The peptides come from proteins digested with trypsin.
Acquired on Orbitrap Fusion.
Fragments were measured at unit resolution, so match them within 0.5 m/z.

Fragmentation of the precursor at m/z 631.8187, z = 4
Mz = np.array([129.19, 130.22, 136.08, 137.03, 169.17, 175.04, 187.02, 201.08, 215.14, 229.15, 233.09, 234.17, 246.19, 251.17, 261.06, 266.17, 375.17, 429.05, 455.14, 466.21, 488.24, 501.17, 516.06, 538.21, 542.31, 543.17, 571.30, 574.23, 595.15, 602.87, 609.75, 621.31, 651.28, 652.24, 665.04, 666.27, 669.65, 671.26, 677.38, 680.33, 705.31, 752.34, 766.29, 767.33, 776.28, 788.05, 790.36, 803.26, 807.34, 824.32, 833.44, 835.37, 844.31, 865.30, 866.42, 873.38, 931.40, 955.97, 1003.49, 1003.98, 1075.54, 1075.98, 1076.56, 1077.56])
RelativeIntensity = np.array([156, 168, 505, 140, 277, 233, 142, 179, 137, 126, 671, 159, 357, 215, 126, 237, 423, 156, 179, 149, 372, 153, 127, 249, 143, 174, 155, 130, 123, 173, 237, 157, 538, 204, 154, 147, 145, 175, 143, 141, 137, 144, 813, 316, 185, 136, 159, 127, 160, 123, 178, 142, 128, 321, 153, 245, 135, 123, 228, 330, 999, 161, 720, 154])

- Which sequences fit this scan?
  M(+15.99)LNGSPYEYLHKPIVDYLEAR
Certainty: 99%

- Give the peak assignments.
  136.08 → Y immonium
175.04 → y1
233.09 → a2
246.19 → y2
261.06 → b2
375.17 → y3 or b3
488.24 → y4
501.17 → b5-H2O
538.21 → y9 2+
651.28 → y5
652.24 → y5 M+1
669.65 → y16 3+
766.29 → y6
767.33 → y6 M+1
865.30 → y7
866.42 → y7 M+1
873.38 → y14 2+
1003.98 → y16 2+
1075.98 → y18 2+ or b18 2+

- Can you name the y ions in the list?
  y1, y2, y4, y5, y6, y7, y9, y14 and y16.

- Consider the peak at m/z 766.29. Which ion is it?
  The peak at m/z 766.29 belongs to y6, i.e. the last 6 residues (DYLEAR), charge 1+.

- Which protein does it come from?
  9,9'-di-cis-zeta-carotene desaturase (Tery_3954, Q10XP3), residues 213 to 233.